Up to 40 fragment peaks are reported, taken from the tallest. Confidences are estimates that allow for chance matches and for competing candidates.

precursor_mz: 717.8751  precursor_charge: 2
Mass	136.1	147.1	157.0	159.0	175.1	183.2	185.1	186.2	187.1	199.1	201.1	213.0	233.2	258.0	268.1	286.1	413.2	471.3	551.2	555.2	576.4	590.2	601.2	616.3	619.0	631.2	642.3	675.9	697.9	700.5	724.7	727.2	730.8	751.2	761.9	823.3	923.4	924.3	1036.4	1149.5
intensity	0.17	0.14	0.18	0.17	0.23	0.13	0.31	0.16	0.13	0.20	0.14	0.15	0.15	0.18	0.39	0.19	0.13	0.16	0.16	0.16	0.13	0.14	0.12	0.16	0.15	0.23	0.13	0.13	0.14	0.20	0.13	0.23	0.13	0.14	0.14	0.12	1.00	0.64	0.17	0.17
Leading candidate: VSVIIPVYNC(+57.02)DR
Confidence: 99%
Elemental formula: C63H103N17O19S
Backbone bonds with an ion: 6 of 11
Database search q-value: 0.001
Neutral mass: 1433.736 Da
Order not fixed by the main ion series: V1-S2, P6-V7, Y8-D11
Explained peaks: 175.1 is y1; 727.2 is y5; 923.4 is y7; 1036.4 is y8; 1149.5 is y9; 187.1 is b2; 286.1 is b3; 157.0 is y1-H2O; 268.1 is b3-H2O; 159.0 is a2; 258.0 is a3; 136.1 is Y immonium; 924.3 is y7 13C

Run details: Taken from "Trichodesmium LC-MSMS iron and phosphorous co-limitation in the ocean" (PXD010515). In terms of species, the sample is from Trichodesmium erythraeum IMS101. Experimental condition: strain: IMS101. The peptides come from proteins digested with trypsin. Spectrometer: Orbitrap Fusion. Fragment tolerance: 0.5 m/z.